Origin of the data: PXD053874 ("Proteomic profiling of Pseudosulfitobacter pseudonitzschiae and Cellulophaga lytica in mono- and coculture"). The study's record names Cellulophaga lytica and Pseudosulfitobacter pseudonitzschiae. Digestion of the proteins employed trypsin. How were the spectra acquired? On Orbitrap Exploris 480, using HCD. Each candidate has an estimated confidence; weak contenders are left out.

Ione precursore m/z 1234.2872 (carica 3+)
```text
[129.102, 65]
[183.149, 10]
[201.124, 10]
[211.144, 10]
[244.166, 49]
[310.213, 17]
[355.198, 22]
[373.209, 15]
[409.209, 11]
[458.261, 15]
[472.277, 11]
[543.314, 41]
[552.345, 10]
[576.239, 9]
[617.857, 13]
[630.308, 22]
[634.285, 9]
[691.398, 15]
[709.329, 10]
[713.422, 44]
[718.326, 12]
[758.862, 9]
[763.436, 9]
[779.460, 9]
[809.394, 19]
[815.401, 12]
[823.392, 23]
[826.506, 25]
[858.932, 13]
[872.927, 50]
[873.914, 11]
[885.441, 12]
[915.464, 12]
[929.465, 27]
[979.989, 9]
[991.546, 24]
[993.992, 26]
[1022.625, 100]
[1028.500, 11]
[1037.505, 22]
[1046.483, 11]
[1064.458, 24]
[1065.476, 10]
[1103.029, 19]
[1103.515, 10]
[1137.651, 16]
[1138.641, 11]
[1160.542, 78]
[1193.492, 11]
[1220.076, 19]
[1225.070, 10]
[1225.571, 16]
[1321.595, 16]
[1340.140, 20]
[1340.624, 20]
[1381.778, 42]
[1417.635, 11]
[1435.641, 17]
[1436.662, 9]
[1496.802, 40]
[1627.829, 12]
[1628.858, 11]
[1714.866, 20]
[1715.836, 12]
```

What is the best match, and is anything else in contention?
{"DIKTGDTMSDEKNPIVLESMDFPDPVIGIAVEPK": 0.99}

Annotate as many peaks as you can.
y2 244.166 | y3 373.209 | y4 472.277 | y5 543.314 | y7 713.422 | y8 826.506 | y10 1022.625 | y11 1137.651 | y12++ 617.857 | y13 1381.778 | y14 1496.802 | y15 1627.829 | y16 1714.866 | b4 458.261 | b6 630.308 | b10 1064.458 | b11 1193.492 | b12 1321.595 | b13 1435.641 | b13++ 718.326 | b15++ 823.392 | b16++ 872.927 | b17++ 929.465 | b18++ 993.992 | b19++ 1037.505 | b20++ 1103.029 | b21++ 1160.542 | y1-H2O 129.102 | y3-H2O 355.198 | b13-H2O 1417.635 | b19-H2O++ 1028.500 | b22-H2O++ 1225.070 | b22-NH3++ 1225.571 | a2 201.124 | internal PI-CO 183.149 | internal PI 211.144 | internal PIV 310.213 | internal PDPV 409.209

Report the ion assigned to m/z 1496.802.
That peak, m/z 1496.802, is y14: the last 14 residues (DFPDPVIGIAVEPK), charge 1+.

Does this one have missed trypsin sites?
The sequence shows 2: after K3 and K12.

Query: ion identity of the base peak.
m/z 1022.625 is identified as y10, representing the last 10 residues (PVIGIAVEPK), charge 1+.

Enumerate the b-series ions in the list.
b4, b6, b10, b11, b12, b13, b15, b16, b17, b18, b19, b20 and b21.